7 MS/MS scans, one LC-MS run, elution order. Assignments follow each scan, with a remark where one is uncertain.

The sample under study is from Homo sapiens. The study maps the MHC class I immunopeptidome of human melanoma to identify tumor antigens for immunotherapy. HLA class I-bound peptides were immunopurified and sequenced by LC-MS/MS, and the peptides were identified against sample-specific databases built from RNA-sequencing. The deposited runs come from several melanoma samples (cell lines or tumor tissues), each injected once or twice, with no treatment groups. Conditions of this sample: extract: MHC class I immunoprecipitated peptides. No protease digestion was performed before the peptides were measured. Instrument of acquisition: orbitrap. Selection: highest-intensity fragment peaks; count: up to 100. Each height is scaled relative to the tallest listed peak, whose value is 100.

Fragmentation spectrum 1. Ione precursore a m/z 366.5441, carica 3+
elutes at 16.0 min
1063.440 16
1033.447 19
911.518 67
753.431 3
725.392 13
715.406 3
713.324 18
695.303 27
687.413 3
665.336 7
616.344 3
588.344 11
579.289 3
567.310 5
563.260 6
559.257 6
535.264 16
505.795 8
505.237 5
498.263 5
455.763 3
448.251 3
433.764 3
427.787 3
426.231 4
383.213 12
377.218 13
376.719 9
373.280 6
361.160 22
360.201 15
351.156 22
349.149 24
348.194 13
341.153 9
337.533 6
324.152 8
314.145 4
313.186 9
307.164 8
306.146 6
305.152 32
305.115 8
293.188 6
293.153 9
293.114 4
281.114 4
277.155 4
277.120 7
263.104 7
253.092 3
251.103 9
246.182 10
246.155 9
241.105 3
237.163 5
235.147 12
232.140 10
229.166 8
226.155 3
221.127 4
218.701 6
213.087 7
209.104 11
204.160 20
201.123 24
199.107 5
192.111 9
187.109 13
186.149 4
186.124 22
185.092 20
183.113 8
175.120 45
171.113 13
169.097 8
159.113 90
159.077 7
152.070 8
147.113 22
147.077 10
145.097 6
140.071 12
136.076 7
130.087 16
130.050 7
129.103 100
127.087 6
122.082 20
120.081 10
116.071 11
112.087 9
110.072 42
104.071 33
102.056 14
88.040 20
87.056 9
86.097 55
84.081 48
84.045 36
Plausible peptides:
1. SVVRSSVHAR, tentative, 60%
2. something else, tentative, 40%
Precursor neutral mass: 1096.610 Da
Labelled peaks: [(110.072, "Imm-H"), (112.087, "Imm-R-NH3"), (159.113, "a2"), (169.097, "b2-H2O"), (175.120, "y1"), (187.109, "b2"), (192.111, "y3^2"), (246.155, "y2"), (337.533, "y9^3"), (383.213, "y3"), (505.795, "y9^2"), (588.344, "a6"), (616.344, "b6"), (687.413, "a7"), (715.406, "b7"), (911.518, "y8")]

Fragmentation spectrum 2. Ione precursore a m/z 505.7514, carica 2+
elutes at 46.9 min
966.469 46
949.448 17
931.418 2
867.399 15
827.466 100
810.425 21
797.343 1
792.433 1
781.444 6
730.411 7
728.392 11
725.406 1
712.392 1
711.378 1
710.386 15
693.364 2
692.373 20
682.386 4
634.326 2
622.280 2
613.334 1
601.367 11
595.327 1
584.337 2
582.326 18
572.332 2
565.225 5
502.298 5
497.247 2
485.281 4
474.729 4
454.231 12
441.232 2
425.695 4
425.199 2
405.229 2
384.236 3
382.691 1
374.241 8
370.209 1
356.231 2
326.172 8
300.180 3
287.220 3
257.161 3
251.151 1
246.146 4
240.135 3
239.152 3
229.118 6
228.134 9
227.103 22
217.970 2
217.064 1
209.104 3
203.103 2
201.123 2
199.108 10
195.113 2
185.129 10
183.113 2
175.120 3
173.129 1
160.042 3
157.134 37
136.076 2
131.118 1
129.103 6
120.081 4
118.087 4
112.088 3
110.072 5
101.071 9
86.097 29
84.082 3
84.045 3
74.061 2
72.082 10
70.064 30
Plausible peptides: no reliable match
Precursor neutral mass: 1009.488 Da

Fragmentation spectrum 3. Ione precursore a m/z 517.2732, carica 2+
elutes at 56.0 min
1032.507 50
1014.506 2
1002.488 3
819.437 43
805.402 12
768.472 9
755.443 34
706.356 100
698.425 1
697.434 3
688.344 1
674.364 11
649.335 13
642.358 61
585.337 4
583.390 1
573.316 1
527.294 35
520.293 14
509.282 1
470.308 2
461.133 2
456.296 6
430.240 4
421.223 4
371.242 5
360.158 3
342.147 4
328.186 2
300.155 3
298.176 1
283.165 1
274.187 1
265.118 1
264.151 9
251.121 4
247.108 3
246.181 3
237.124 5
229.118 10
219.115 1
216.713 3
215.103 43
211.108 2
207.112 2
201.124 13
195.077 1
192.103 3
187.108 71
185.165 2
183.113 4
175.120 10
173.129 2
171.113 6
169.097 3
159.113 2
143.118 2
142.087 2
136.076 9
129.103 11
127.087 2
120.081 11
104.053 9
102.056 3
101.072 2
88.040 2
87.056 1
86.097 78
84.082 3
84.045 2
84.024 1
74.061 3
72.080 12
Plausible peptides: no confident match
Precursor neutral mass: 1032.532 Da

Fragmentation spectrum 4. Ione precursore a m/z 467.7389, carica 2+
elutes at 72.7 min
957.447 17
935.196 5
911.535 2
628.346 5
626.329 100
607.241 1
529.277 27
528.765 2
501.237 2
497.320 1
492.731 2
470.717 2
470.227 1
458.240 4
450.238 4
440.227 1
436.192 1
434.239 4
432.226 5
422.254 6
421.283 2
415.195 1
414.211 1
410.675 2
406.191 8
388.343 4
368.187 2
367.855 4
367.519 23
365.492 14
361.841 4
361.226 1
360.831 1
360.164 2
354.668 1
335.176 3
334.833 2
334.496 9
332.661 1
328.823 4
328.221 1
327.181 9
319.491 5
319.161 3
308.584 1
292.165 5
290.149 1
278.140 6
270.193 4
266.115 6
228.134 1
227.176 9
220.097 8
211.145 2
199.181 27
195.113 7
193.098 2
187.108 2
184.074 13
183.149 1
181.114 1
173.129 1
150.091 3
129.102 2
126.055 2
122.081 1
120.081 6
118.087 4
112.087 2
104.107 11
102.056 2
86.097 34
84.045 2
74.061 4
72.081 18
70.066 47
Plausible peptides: unidentified
Precursor neutral mass: 933.463 Da

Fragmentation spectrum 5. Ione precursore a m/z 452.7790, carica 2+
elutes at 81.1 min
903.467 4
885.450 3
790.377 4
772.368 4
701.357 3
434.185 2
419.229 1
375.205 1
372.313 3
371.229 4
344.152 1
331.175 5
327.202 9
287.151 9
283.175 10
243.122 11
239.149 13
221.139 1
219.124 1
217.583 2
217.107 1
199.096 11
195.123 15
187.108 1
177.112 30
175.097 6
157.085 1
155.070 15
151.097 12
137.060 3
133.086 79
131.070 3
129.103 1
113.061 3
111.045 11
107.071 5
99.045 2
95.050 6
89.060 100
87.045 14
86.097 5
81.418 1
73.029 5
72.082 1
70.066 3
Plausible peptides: no confident match
Precursor neutral mass: 903.543 Da

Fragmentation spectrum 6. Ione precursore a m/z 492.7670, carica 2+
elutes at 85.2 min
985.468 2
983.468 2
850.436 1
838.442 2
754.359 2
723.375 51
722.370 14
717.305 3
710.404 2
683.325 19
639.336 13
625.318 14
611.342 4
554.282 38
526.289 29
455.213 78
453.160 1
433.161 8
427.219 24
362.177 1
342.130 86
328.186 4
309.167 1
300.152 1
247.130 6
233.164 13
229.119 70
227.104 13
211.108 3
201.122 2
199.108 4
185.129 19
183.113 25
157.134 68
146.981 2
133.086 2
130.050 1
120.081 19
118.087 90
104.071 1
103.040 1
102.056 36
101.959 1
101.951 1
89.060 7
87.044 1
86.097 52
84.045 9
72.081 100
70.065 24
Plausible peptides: no confident match
Precursor neutral mass: 983.519 Da

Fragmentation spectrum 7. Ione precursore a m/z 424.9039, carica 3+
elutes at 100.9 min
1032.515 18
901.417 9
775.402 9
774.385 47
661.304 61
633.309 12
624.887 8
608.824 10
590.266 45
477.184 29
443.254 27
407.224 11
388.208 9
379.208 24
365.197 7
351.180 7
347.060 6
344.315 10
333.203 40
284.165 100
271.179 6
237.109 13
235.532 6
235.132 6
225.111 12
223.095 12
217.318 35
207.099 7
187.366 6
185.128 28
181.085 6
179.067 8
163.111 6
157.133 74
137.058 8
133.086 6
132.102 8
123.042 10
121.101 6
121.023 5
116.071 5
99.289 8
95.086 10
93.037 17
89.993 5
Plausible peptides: unassigned
Precursor neutral mass: 1271.690 Da